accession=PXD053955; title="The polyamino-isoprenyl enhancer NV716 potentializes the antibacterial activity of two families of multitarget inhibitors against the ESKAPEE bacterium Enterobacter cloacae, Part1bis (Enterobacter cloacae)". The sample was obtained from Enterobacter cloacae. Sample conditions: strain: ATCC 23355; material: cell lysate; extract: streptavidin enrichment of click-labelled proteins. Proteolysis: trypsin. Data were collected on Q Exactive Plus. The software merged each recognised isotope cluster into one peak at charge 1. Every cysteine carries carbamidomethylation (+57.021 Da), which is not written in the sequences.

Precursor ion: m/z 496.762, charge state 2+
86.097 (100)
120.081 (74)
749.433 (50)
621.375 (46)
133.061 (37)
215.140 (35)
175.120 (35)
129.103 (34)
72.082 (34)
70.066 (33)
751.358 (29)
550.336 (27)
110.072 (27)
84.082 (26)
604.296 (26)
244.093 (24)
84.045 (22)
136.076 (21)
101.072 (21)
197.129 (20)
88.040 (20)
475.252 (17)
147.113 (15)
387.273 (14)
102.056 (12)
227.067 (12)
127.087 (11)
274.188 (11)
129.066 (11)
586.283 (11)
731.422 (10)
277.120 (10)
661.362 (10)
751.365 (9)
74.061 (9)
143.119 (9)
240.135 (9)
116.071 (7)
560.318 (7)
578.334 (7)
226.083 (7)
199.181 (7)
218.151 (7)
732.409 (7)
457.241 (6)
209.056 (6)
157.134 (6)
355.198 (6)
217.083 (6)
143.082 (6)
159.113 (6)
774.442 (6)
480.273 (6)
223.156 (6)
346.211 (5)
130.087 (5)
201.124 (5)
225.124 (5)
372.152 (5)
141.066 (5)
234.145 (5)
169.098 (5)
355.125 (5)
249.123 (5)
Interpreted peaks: 175.120 y1, 274.188 y2, 387.273 y3, 550.336 y4, 621.375 y5, 749.433 y6, 244.093 b2, 372.152 b3, 732.409 y6-NH3, 226.083 b2-H2O, 227.067 b2-NH3, 355.125 b3-NH3, 88.040 a1, 72.082 imm(V), 84.045 imm(Q-NH3), 86.097 imm(L/I), 101.072 imm(Q), 136.076 imm(Y)
Peptide call: DQQAYIVR
Conf.: firm, 99%
Alternative assignments: none
Modified residues: none
Calculated mass: 991.5087 Da
Matched intensity: 43%
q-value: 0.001
Measured neutral mass: 991.509 Da
Order not shown by the fragments: D1-Q2